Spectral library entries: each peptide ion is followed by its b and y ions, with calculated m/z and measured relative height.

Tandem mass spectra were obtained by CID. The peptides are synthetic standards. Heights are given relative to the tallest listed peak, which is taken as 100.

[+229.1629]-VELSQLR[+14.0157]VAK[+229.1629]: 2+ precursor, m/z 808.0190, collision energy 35
• mz[329.24] = 36.0 = b1
• mz[376.28] = 32.0 = y1
• mz[415.29] = 3.0 = y5²⁺
• mz[447.31] = 35.0 = y2
• mz[458.28] = 72.0 = b2
• mz[479.32] = 4.0 = y6²⁺
• mz[522.84] = 6.0 = y7²⁺
• mz[535.33] = 12.0 = b7²⁺
• mz[546.38] = 42.0 = y3
• mz[571.37] = 49.0 = b3
• mz[579.38] = 100.0 = y8²⁺
• mz[584.87] = 7.0 = b8²⁺
• mz[620.38] = 23.0 = b9²⁺
• mz[643.90] = 11.0 = y9²⁺
• mz[658.40] = 18.0 = b4
• mz[716.50] = 15.0 = y4
• mz[786.46] = 42.0 = b5
• mz[829.58] = 15.0 = y5
• mz[899.54] = 31.0 = b6
• mz[957.64] = 16.0 = y6
• mz[1044.67] = 47.0 = y7
• mz[1069.66] = 15.0 = b7
• mz[1157.76] = 46.0 = y8
• mz[1168.73] = 11.0 = b8
• mz[1239.76] = 31.0 = b9
• mz[1286.80] = 56.0 = y9

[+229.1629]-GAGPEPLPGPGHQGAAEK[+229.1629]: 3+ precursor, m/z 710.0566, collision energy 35
• mz[358.23] = 2.0 = b2
• mz[376.28] = 9.0 = y1
• mz[415.25] = 3.0 = b3
• mz[416.74] = 1.0 = y6²⁺
• mz[485.27] = 5.0 = y7²⁺
• mz[505.32] = 6.0 = y2
• mz[562.31] = 12.0 = y9²⁺
• mz[576.36] = 10.0 = y3
• mz[590.82] = 3.0 = y10²⁺
• mz[639.34] = 100.0 = y11²⁺
• mz[641.35] = 28.0 = b5
• mz[647.39] = 5.0 = y4
• mz[648.85] = 15.0 = b12²⁺
• mz[695.89] = 1.0 = y12²⁺
• mz[712.88] = 1.0 = b13²⁺
• mz[738.40] = 3.0 = b6
• mz[741.39] = 6.0 = b14²⁺
• mz[744.41] = 18.0 = y13²⁺
• mz[776.91] = 7.0 = b15²⁺
• mz[812.43] = 5.0 = b16²⁺
• mz[832.47] = 11.0 = y6
• mz[851.48] = 53.0 = b7
• mz[857.46] = 2.0 = y15²⁺
• mz[876.95] = 4.0 = b17²⁺
• mz[885.97] = 4.0 = y16²⁺
• mz[969.53] = 4.0 = y7
• mz[1005.56] = 8.0 = b9
• mz[1026.55] = 1.0 = y8
• mz[1123.61] = 3.0 = y9
• mz[1159.63] = 3.0 = b11
• mz[1180.63] = 2.0 = y10
• mz[1277.68] = 3.0 = y11

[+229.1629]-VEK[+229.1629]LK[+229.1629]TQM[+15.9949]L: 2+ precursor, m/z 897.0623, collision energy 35
• mz[643.44] = 2.0 = b5²⁺
• mz[758.00] = 3.0 = b7²⁺
• mz[831.52] = 1.0 = b8²⁺
• mz[865.50] = 100.0 = y5

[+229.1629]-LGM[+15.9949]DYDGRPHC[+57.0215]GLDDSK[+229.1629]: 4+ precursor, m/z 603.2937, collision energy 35
• mz[343.25] = 2.3 = b1
• mz[376.28] = 36.4 = y1
• mz[400.28] = 6.8 = b2
• mz[432.24] = 4.5 = y6²⁺
• mz[463.31] = 68.2 = y2
• mz[512.25] = 27.3 = y7²⁺
• mz[516.57] = 29.5 = b11³⁺
• mz[529.26] = 6.8 = y12³⁺
• mz[547.31] = 9.1 = b3
• mz[577.28] = 22.7 = b8²⁺
• mz[578.33] = 86.4 = y3
• mz[580.78] = 13.6 = y8²⁺
• mz[583.61] = 45.5 = y13³⁺
• mz[611.61] = 54.5 = b14³⁺
• mz[625.81] = 4.5 = b9²⁺
• mz[629.31] = 15.9 = y9²⁺
• mz[662.34] = 65.9 = b4
• mz[670.97] = 4.5 = y15³⁺
• mz[678.97] = 31.8 = b16³⁺
• mz[689.97] = 4.5 = y16³⁺
• mz[693.36] = 72.7 = y4
• mz[694.33] = 100.0 = b10²⁺
• mz[707.36] = 4.5 = y10²⁺
• mz[735.87] = 13.6 = y11²⁺
• mz[774.35] = 2.3 = b11²⁺
• mz[793.38] = 31.8 = y12²⁺
• mz[802.86] = 13.6 = b12²⁺
• mz[806.45] = 11.4 = y5
• mz[825.40] = 6.8 = b5
• mz[859.40] = 13.6 = b13²⁺
• mz[863.47] = 11.4 = y6
• mz[916.92] = 11.4 = b14²⁺
• mz[932.43] = 2.3 = y14²⁺
• mz[940.43] = 22.7 = b6

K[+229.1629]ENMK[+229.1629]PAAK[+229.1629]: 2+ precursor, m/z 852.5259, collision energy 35
• mz[376.28] = 100.0 = y1
• mz[486.83] = 2.0 = y5²⁺
• mz[487.31] = 16.0 = b2
• mz[518.35] = 4.0 = y3
• mz[545.33] = 2.0 = b5²⁺
• mz[601.35] = 67.0 = b3
• mz[609.38] = 1.0 = y7²⁺
• mz[615.40] = 2.0 = y4
• mz[629.37] = 21.0 = b7²⁺
• mz[664.89] = 2.0 = b8²⁺
• mz[673.90] = 5.0 = y8²⁺
• mz[732.39] = 74.0 = b4
• mz[972.66] = 52.0 = y5
• mz[1089.65] = 1.0 = b5
• mz[1103.70] = 43.0 = y6
• mz[1186.70] = 3.0 = b6
• mz[1217.74] = 6.0 = y7
• mz[1328.78] = 62.0 = b8
• mz[1346.79] = 38.0 = y8

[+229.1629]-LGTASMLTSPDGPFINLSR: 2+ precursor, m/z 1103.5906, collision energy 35
• mz[343.25] = 1.0 = b1
• mz[400.28] = 1.0 = b2
• mz[489.28] = 1.0 = y4
• mz[501.32] = 3.0 = b3
• mz[572.36] = 4.0 = b4
• mz[602.36] = 1.0 = y5
• mz[659.39] = 6.0 = b5
• mz[790.43] = 10.0 = b6
• mz[846.48] = 2.0 = y7
• mz[903.52] = 100.0 = b7
• mz[1004.56] = 12.0 = b8
• mz[1018.53] = 1.0 = y9
• mz[1091.60] = 4.0 = b9
• mz[1115.58] = 8.0 = y10
• mz[1202.62] = 7.0 = y11
• mz[1303.68] = 52.0 = b11
• mz[1360.70] = 2.0 = b12
• mz[1416.75] = 6.0 = y13
• mz[1547.79] = 3.0 = y14
• mz[1634.82] = 3.0 = y15
• mz[1705.86] = 2.0 = y16
• mz[1717.90] = 1.0 = b15
• mz[1863.93] = 3.0 = y18

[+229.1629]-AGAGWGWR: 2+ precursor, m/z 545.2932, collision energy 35
• mz[175.12] = 16.0 = y1
• mz[301.21] = 16.0 = b1
• mz[302.65] = 2.0 = y4²⁺
• mz[358.23] = 10.0 = b2
• mz[361.20] = 3.0 = y2
• mz[418.22] = 5.0 = y3
• mz[429.27] = 16.0 = b3
• mz[486.29] = 27.0 = b4
• mz[604.30] = 5.0 = y4
• mz[661.32] = 15.0 = y5
• mz[672.37] = 44.0 = b5
• mz[729.39] = 100.0 = b6
• mz[732.36] = 8.0 = y6
• mz[789.38] = 41.0 = y7
• mz[915.47] = 33.0 = b7

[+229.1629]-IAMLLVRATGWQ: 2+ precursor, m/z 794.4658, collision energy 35
• mz[333.16] = 1.2 = y2
• mz[343.25] = 19.8 = b1
• mz[414.29] = 24.7 = b2
• mz[491.22] = 2.5 = y4
• mz[513.84] = 12.3 = b7²⁺
• mz[545.33] = 25.9 = b3
• mz[549.36] = 2.5 = b8²⁺
• mz[562.26] = 2.5 = y5
• mz[599.88] = 11.1 = b9²⁺
• mz[623.34] = 1.2 = y11²⁺
• mz[628.39] = 13.6 = b10²⁺
• mz[658.42] = 25.9 = b4
• mz[718.36] = 17.3 = y6
• mz[721.43] = 95.1 = b11²⁺
• mz[771.50] = 100.0 = b5
• mz[817.43] = 17.3 = y7
• mz[870.57] = 16.1 = b6
• mz[930.52] = 24.7 = y8
• mz[1026.67] = 6.2 = b7
• mz[1043.60] = 22.2 = y9
• mz[1097.71] = 4.9 = b8
• mz[1174.64] = 19.8 = y10
• mz[1198.75] = 2.5 = b9
• mz[1245.68] = 58.0 = y11
• mz[1255.78] = 4.9 = b10
• mz[1441.86] = 6.2 = b11